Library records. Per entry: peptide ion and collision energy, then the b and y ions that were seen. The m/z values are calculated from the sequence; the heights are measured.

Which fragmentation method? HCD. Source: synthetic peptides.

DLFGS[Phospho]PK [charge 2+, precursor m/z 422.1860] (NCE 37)
615.254 / 160 y5
468.185 / 60 y4
244.166 / 999 y2
229.118 / 130 b2
147.113 / 500 y1

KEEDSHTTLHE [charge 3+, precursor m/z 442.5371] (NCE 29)
1041.485 / 70 b9
939.417 / 70 y8
928.401 / 40 b8
824.390 / 50 y7
737.358 / 90 y6
726.305 / 50 b6
600.299 / 759 y5
599.255 / 529 y10^2+
589.775 / 40 b10^2+
589.246 / 120 b5
534.733 / 270 y9^2+
521.246 / 90 b9^2+
502.214 / 340 b4
499.251 / 350 y4
470.212 / 150 y8^2+
464.704 / 200 b8^2+
414.180 / 120 b7^2+
412.698 / 470 y7^2+
398.203 / 160 y3
387.187 / 50 b3
369.182 / 270 y6^2+
363.656 / 120 b6^2+
285.119 / 999 y2
258.145 / 50 b2
148.060 / 490 y1

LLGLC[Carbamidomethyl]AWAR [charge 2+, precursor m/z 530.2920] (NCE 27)
946.493 / 80 y8
833.409 / 999 y7
776.387 / 70 y6
663.303 / 320 y5
503.272 / 90 y4
473.750 / 120 y8^2+
432.235 / 40 y3
417.208 / 20 y7^2+
397.281 / 10 b4
388.697 / 20 y6^2+
332.155 / 40 y5^2+
284.197 / 150 b3
246.156 / 20 y2
227.175 / 200 b2
175.119 / 20 y1

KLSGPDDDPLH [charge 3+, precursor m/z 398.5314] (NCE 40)
713.346 / 10 b7
711.294 / 10 y6
598.320 / 40 b6
596.267 / 20 y5
481.241 / 20 y4
386.240 / 240 b4
366.214 / 170 y3
329.218 / 20 b3
269.161 / 140 y2
242.186 / 40 b2
183.610 / 50 y3^2+
156.077 / 999 y1

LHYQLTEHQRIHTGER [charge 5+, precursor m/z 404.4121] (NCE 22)
682.345 / 10 y11^2+
655.356 / 30 b5
631.821 / 20 y10^2+
567.300 / 70 y9^2+
542.272 / 230 b4
535.613 / 20 y13^3+
498.770 / 70 y8^2+
492.927 / 310 y12^3+
462.231 / 40 y4
455.232 / 999 y11^3+
434.741 / 10 y7^2+
421.550 / 190 y10^3+
414.214 / 80 b3
378.706 / 30 b6^2+
378.536 / 170 y9^3+
361.183 / 60 y3
271.640 / 20 b4^2+
251.150 / 150 b2
231.619 / 30 y4^2+
175.119 / 30 y1

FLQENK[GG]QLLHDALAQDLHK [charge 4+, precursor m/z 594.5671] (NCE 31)
1010.527 / 310 y9
929.500 / 230 y15^2+
895.500 / 230 y8
872.479 / 270 y14^2+
832.941 / 290 b13^2+
824.462 / 360 y7
776.399 / 440 b12^2+
751.410 / 519 y13^2+
743.719 / 509 b18^3+
743.398 / 689 y18^3+
711.378 / 999 y6
705.703 / 410 y17^3+
687.380 / 559 y12^2+
663.017 / 260 y16^3+
640.341 / 679 y5
632.304 / 120 b5
630.838 / 440 y11^2+
620.003 / 260 y15^3+
581.988 / 200 y14^3+
574.296 / 849 y10^2+
558.296 / 90 b8^2+
518.261 / 210 b4
512.283 / 490 y4
494.256 / 110 b11^3+
397.256 / 310 y3
389.218 / 240 b3
356.193 / 90 y6^2+
284.172 / 360 y2
261.160 / 869 b2
147.113 / 450 y1

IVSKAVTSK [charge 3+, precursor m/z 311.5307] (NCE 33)
720.425 / 320 y7
633.393 / 210 y6
505.298 / 909 y5
434.261 / 280 y4
360.716 / 130 y7^2+
350.224 / 220 b7^2+
335.193 / 789 y3
317.200 / 70 y6^2+
234.145 / 659 y2
213.160 / 140 b2
147.113 / 999 y1

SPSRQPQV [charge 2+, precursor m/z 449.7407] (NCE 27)
811.442 / 70 y7
781.395 / 300 b7
714.389 / 749 y6
627.357 / 60 y5
556.284 / 849 b5
428.225 / 180 b4
406.225 / 819 y7^2+
391.201 / 999 b7^2+
343.198 / 320 y3
327.172 / 250 b6^2+
278.646 / 120 b5^2+
185.092 / 280 b2
118.086 / 120 y1

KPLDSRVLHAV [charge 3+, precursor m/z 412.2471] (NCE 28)
1009.579 / 20 y9
896.495 / 40 y8
781.468 / 80 y7
559.327 / 100 b10^2+
553.819 / 999 y10^2+
523.809 / 320 b9^2+
505.293 / 100 y9^2+
455.279 / 120 b8^2+
454.266 / 270 b4
448.751 / 30 y8^2+
439.266 / 10 y4
391.238 / 799 y7^2+
339.239 / 10 b3
226.155 / 20 b2
189.123 / 180 y2
118.086 / 70 y1